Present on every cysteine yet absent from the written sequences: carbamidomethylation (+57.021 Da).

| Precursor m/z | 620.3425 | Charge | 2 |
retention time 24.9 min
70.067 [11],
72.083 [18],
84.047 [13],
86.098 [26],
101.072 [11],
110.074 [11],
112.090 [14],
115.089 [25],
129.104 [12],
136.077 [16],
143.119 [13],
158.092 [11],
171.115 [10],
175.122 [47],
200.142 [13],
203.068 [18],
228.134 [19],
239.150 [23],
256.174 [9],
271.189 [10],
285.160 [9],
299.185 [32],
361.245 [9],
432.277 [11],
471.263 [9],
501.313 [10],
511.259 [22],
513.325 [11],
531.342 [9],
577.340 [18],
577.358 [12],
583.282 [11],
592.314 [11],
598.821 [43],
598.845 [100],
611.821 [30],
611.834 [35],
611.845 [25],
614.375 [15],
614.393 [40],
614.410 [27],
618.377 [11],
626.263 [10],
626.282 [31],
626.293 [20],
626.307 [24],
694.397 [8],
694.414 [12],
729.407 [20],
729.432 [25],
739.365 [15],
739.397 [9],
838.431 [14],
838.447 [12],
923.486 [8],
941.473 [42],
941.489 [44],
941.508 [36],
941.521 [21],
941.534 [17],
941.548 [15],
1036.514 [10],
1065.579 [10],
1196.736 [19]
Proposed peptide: [Carbamyl]-VRPDDIVQVR
Posterior probability: 0.75
Fragment ions:
mz,ion
70.067,imm P
72.083,imm V
86.098,imm L/I
101.072,imm Q
115.089,a1
158.092,y1-NH3
175.122,y1
271.189,a2
299.185,b2
471.263,y8^2
501.313,y4
511.259,b4
611.834,prec-NH3^2
614.393,y5
626.293,b5
729.432,y6
739.365,b6
838.447,b7
923.486,y8-H2O
941.508,y8
1065.579,b9

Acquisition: organism=Streptomyces globisporus. Digestion enzyme: trypsin. Instrument used: TripleTOF 5600.